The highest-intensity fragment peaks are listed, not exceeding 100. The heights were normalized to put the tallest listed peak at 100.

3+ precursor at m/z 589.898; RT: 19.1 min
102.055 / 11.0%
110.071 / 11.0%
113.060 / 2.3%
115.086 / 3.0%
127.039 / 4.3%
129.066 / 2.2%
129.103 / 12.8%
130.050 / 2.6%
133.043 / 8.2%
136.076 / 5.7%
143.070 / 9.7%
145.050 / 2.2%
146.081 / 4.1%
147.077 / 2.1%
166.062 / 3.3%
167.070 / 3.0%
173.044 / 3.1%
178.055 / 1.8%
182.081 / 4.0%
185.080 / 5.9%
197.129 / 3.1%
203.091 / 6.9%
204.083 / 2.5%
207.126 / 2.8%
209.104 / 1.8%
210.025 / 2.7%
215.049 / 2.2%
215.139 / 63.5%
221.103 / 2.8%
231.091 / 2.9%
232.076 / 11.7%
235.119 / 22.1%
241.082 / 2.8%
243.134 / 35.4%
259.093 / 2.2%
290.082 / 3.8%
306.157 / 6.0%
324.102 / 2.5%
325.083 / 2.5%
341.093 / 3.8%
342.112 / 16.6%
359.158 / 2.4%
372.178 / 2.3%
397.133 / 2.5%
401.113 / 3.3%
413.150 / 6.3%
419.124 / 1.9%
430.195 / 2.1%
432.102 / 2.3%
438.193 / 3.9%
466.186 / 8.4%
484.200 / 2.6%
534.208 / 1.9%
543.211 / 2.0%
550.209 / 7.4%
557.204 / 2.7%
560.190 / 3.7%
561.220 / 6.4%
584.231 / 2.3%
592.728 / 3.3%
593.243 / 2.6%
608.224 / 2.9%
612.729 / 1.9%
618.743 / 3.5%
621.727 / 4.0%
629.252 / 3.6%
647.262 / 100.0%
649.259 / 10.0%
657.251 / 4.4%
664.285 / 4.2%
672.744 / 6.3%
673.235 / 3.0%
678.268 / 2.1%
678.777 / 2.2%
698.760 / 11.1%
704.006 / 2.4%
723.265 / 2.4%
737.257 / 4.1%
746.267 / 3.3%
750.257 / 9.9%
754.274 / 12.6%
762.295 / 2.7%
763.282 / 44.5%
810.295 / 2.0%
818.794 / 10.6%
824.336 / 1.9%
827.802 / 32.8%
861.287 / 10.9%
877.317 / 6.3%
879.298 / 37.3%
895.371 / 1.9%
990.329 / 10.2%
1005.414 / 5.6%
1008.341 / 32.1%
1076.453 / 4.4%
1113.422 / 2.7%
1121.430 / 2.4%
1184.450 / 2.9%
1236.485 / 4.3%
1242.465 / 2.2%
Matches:
  LEEC(cam)C(cam)AKDDPHAC(cam)Y - confident
PTMs: carbamidomethylation on C4, carbamidomethylation on C5 and carbamidomethylation on C13
Explained intensity: 63%
Backbone bonds with an ion: 13 of 13
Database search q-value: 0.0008
Taxon: Bos taurus
Precursor neutral mass: 1766.672 Da
Stretches of unproven order: none
Marked peaks: 182.08 [y1], 342.11 [y2], 413.15 [y3], 550.21 [y4], 647.26 [y5], 762.30 [y6], 877.32 [y7], 1005.41 [y8], 1076.45 [y9], 1236.49 [y10], 618.74 [y10²⁺], 698.76 [y11²⁺], 827.80 [y13²⁺], 243.13 [b2], 372.18 [b3], 763.28 [b6], 1121.43 [b9], 561.22 [b9²⁺], 678.27 [b11²⁺], 324.10 [y2-H2O], 754.27 [y12-H2O²⁺], 818.79 [y13-H2O²⁺], 215.14 [a2], 204.08 [int. C(cam)A-CO], 207.13 [int. PH-CO], 209.10 [int. HA], 232.08 [int. C(cam)A], 235.12 [int. PH], 241.08 [int. EE-H2O], 259.09 [int. EE], 290.08 [int. EC(cam)], 306.16 [int. PHA], 359.16 [int. KDD], 401.11 [int. EEC(cam)-H2O], 419.12 [int. EEC(cam)], 430.20 [int. AKDD], 466.19 [int. PHAC(cam)], 102.06 [E immonium], 110.07 [H immonium], 133.04 [C(cam) immonium], 136.08 [Y immonium]

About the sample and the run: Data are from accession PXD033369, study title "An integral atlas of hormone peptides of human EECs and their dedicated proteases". The material is from Homo sapiens. Conditions of this sample: genotype: wild type. Take into account that no protease digestion was applied to these peptides. The instrument used was Orbitrap Exploris 480.